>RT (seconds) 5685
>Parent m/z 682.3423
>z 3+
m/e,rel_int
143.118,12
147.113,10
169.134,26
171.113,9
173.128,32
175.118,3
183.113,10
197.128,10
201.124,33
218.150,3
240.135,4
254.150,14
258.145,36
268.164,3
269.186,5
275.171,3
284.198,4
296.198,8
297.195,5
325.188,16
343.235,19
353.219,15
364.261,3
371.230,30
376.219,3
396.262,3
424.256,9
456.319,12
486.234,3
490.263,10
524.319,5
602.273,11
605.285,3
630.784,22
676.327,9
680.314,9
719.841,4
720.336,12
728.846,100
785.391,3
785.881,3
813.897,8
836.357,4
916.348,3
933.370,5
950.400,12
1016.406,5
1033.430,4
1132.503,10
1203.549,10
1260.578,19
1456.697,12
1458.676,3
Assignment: [Carbamidomethyl]-ISLGLPVGAVMNC[Carbamidomethyl]ADNTGAK (probable)
PTMs: carbamidomethylation on the N-terminus and carbamidomethylation on C13
Monoisotopic mass: 2044.0081 Da
Bond coverage: 12 of 19
Protein match: Large ribosomal subunit protein uL14 (rpl-23, P48158)
Residues: 16-35
Organism: Caenorhabditis elegans
Observed mass: 2044.005 Da
Identified fragments:
- a1, 143.118
- y1, 147.113
- b1, 171.113
- y2-NH3, 201.124
- y2, 218.150
- b2-H2O, 240.135
- internal-PVG, 254.150
- b2, 258.145
- internal-GLP, 268.164
- y3, 275.171
- internal-LGL, 284.198
- internal-PVGA, 325.188
- a3, 343.235
- b3-H2O, 353.219
- b3, 371.230
- y4, 376.219
- internal-PVGAV, 424.256
- y5, 490.263
- y6, 605.285
- y7, 676.327
- y8, 836.357
- y9-NH3, 933.370
- y9, 950.400

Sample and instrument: Species: Caenorhabditis elegans. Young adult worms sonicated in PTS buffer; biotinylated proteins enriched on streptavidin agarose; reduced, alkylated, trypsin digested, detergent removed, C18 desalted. Conditions of this sample: material: whole animals, neuronal proteins labelled by TurboID; genotype: pan-neuronal pkc-1(A160E) gain of function; pan-neuronal TurboID; time: young adult; extract: streptavidin-enriched proteins, total peptides. Digestion: trypsin. MS2 spectra: HCD, acquired on Q Exactive HF.